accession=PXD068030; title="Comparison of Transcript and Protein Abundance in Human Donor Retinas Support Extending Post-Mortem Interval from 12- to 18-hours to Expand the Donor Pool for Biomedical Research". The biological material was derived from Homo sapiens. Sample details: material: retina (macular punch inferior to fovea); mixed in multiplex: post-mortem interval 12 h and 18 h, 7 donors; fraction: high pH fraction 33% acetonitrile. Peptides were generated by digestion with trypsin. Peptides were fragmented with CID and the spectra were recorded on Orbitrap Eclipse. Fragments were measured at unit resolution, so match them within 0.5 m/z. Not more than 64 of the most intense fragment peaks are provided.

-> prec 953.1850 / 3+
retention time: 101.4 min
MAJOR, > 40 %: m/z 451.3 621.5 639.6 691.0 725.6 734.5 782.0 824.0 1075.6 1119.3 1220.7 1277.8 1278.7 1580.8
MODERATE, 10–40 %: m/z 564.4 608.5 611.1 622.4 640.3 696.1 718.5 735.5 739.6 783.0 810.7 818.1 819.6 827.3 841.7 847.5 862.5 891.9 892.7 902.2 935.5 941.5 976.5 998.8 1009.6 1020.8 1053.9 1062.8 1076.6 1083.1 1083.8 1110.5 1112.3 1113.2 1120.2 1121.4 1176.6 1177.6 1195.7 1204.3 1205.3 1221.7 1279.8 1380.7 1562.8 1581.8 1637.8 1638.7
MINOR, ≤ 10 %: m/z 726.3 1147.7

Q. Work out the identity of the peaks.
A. 451.3 -> y1 | 564.4 -> y2 | 621.5 -> y3 | 734.5 -> y4 | 862.5 -> y5 | 1009.6 -> y6 | 1220.7 -> y8 | 611.1 -> y8^2 | 1277.8 -> y9 | 639.6 -> y9^2 | 696.1 -> y10^2 | 739.6 -> y11^2 | 841.7 -> y13^2 | 891.9 -> y14^2 | 941.5 -> y15^2 | 718.5 -> b3 | 847.5 -> b4 | 976.5 -> b5 | 1075.6 -> b6 | 1176.6 -> b7 | 1380.7 -> b9 | 691.0 -> b9^2 | 1580.8 -> b11 | 1637.8 -> b12 | 819.6 -> b12^2 | 998.8 -> b15^2 | 1062.8 -> b16^2 | 1119.3 -> b17^2 | 1147.7 -> b18^2 | 1204.3 -> b19^2 | 725.6 -> b10-H2O^2 | 1562.8 -> b11-H2O | 782.0 -> b11-H2O^2 | 810.7 -> b12-H2O^2 | 622.4 -> y3+i | 735.5 -> y4+i | 1076.6 -> b6+i | 1177.6 -> b7+i | 1221.7 -> y8+i | 1278.7 -> y9+i | 1581.8 -> b11+i | 1638.7 -> b12+i

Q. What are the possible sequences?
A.
#1 [TMTpro]-NWIEEVTGM[Oxidation]SIGPNFQLGLK[TMTpro] (confident, 99%)